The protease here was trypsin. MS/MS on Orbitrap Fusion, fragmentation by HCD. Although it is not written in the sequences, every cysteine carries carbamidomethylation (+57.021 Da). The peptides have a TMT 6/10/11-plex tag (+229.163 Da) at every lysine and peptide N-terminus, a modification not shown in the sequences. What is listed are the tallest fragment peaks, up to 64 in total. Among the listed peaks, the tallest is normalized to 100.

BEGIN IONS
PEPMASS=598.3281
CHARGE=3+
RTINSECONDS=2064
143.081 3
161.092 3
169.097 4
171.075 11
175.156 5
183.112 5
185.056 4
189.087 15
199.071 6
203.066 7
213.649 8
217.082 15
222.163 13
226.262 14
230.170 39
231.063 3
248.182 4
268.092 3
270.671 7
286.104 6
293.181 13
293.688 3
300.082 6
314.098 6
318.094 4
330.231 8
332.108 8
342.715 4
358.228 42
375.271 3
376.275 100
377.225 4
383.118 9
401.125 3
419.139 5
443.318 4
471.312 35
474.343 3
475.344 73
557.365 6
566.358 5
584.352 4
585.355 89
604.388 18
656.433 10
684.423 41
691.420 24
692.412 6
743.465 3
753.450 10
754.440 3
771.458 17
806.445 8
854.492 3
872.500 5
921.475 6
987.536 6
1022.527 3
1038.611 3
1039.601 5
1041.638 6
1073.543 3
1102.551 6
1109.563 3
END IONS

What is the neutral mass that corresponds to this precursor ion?
It is 1791.962 Da, since (m/z − 1.00728) × 3 gives that value.

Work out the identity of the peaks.
- int(ST-CO), 161.09
- int(ST-H2O), 171.08
- int(DS-H2O), 185.06
- int(ST), 189.09
- int(TD-H2O), 199.07
- int(DS), 203.07
- int(TD), 217.08
- cleaved tag, 230.17
- int(DD), 231.06
- y3-H2O(2+), 293.69
- int(DDS-H2O), 300.08
- int(TDD-H2O), 314.10
- int(DDS), 318.09
- a1, 330.23
- int(TDD), 332.11
- b1, 358.23
- y1, 376.28
- int(STDD), 419.14
- a2, 443.32
- b2, 471.31
- y2, 475.34
- a3, 557.37
- b3, 585.36
- y3, 604.39
- a4, 656.43
- b4, 684.42
- y4, 691.42
- a5, 743.47
- b5-H2O, 753.45
- b5-NH3, 754.44
- b5, 771.46
- y5, 806.45
- b6-H2O, 854.49
- b6, 872.50
- y6, 921.48
- b7, 987.54
- y7, 1022.53
- b8, 1102.55
- y8, 1109.56

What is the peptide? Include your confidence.
QINVSTDDSEVK [0.99]

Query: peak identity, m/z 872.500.
m/z 872.500 is identified as b6, representing the first 6 residues (QINVST), charge 1+.

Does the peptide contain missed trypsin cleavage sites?
No missed sites.

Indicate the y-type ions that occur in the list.
y1, y2, y3, y4, y5, y6, y7 and y8.